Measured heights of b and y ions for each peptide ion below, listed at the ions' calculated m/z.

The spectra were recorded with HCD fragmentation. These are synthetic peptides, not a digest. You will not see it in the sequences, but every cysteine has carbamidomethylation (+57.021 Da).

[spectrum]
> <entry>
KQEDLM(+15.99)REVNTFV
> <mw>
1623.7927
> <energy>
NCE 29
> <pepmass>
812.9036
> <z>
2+
# m/z	intensidad	asignación
118.086	0.05	y1
257.161	0.23	b2
265.155	0.46	y2
366.202	0.09	y3
386.203	0.21	b3
480.245	0.07	y4
501.230	0.36	b4
523.750	0.10	b8 2+
573.285	0.28	b9 2+
614.314	0.09	b5
630.306	0.53	b10 2+
680.830	1.00	b11 2+
708.356	0.40	y6
754.364	0.98	b12 2+
864.457	0.14	y7
917.451	0.04	b7
1011.493	0.08	y8
1046.494	0.08	b8
1124.577	0.16	y9
1145.562	0.21	b9
1239.604	0.12	y10
1259.605	0.11	b10
1368.646	0.25	y11
1496.705	0.10	y12

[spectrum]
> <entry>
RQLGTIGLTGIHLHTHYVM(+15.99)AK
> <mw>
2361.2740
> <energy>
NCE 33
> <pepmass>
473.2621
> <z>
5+
# m/z	intensidad	asignación
147.113	0.34	y1
218.150	0.12	y2
278.664	0.05	b5 2+
285.167	0.54	b2
365.185	0.12	y3
382.692	0.13	y6 2+
398.251	0.32	b3
418.213	0.13	y10 3+
433.215	0.08	y7 2+
455.272	0.70	b4
464.254	0.17	y4
474.915	0.07	y12 3+
501.745	0.06	y8 2+
508.598	0.43	y13 3+
546.292	0.07	y14 3+
556.320	1.00	b5
558.287	0.12	y9 2+
565.300	0.17	y15 3+
579.329	0.07	b16 3+
626.816	0.39	y10 2+
627.317	0.50	y5
683.358	0.15	y11 2+
711.869	0.31	y12 2+
739.397	0.11	b20 3+
762.393	0.50	y13 2+
764.376	0.11	y6
847.446	0.16	y15 2+
865.424	0.08	y7
1002.483	0.09	y8
1115.567	0.07	y9

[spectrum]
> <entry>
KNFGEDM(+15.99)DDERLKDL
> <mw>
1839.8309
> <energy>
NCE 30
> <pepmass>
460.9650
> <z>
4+
# m/z	intensidad	asignación
132.102	0.77	y1
243.145	0.43	b2
247.129	0.33	y2
375.224	0.15	y3
384.185	0.06	y9 3+
387.229	0.94	y6 2+
390.214	0.43	b3
444.743	0.32	y7 2+
447.235	0.48	b4
502.256	1.00	y8 2+
575.774	0.44	y9 2+
576.278	0.52	b5
633.288	0.38	y10 2+
691.305	0.27	b6
773.452	0.12	y6
888.479	0.13	y7
1003.505	0.07	y8

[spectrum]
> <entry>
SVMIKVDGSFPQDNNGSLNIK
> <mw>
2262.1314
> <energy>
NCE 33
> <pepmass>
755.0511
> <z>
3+
# m/z	intensidad	asignación
147.113	0.23	y1
187.108	0.35	b2
244.166	0.02	y4 2+
260.197	0.16	y2
318.148	0.44	b3
374.240	0.27	y3
431.232	0.14	b4
487.324	0.12	y4
551.778	0.03	y10 2+
559.327	0.02	b5
574.356	0.09	y5
600.304	1.00	y11 2+
631.377	0.31	y6
658.396	0.10	b6
673.839	0.02	y12 2+
745.420	0.18	y7
773.423	0.08	b7
830.444	0.04	b8
859.463	0.25	y8
917.476	0.19	b9
973.503	0.02	y18 2+
974.490	0.49	y9
1039.023	0.03	y19 2+
1064.544	0.13	b10
1102.549	0.14	y10
1199.601	0.29	y11

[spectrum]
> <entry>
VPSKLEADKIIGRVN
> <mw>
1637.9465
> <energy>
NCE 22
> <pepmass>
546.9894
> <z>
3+
# m/z	intensidad	asignación
133.061	0.07	y1
197.128	0.04	b2
284.160	0.01	b3
336.214	0.07	y6 2+
400.261	0.08	y7 2+
412.255	0.02	b4
445.252	0.15	y4
484.774	0.20	b9 2+
493.293	0.05	y9 2+
541.316	1.00	b10 2+
557.814	0.01	y10 2+
558.336	0.28	y5
597.858	0.13	b11 2+
614.356	0.04	y11 2+
654.382	0.02	b6
671.420	0.10	y6
678.404	0.01	y12 2+
721.920	0.19	y13 2+
770.446	0.17	y14 2+
840.446	0.05	b8
968.541	0.04	b9

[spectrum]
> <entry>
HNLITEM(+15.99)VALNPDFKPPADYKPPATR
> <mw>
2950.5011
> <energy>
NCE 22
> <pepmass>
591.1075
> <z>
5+
# m/z	intensidad	asignación
175.119	0.04	y1
271.158	0.07	y5 2+
276.167	0.03	y2
290.166	0.03	b5 2+
365.193	0.06	b3
416.737	0.15	y7 2+
428.205	0.24	b7 2+
477.739	0.11	b8 2+
478.277	0.31	b4
496.605	0.11	y13 3+
513.258	0.10	b9 2+
534.947	0.05	y14 3+
541.309	0.17	y5
558.296	0.07	y10 2+
567.298	0.29	y15 3+
579.325	0.16	b5
605.313	0.33	y16 3+
606.822	0.11	y11 2+
643.007	0.39	y17 3+
666.686	1.00	y18 3+
699.709	0.60	y19 3+
707.354	0.05	b19 3+
708.367	0.24	b6
748.721	0.25	y20 3+
850.444	0.15	y15 2+
855.403	0.24	b7

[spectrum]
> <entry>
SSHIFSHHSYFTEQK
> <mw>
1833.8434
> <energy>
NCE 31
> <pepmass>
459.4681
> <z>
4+
# m/z	intensidad	asignación
147.113	0.27	y1
175.071	0.07	b2
253.134	0.04	y4 2+
275.171	0.31	y2
312.130	0.41	b3
326.669	0.07	y5 2+
340.826	0.02	b9 3+
395.181	0.02	b10 3+
398.690	0.02	b7 2+
404.214	0.20	y3
425.214	0.22	b4
467.220	0.37	b8 2+
505.262	1.00	y4
510.736	0.75	b9 2+
520.246	0.07	y8 2+
554.267	0.11	y13 3+
572.283	0.08	b5
592.268	0.35	b10 2+
632.291	0.06	y10 2+
652.330	0.39	y5
659.315	0.08	b6
665.802	0.10	b11 2+
705.826	0.02	y11 2+
762.367	0.02	y12 2+
796.374	0.14	b7
902.425	0.06	y7
1039.484	0.02	y8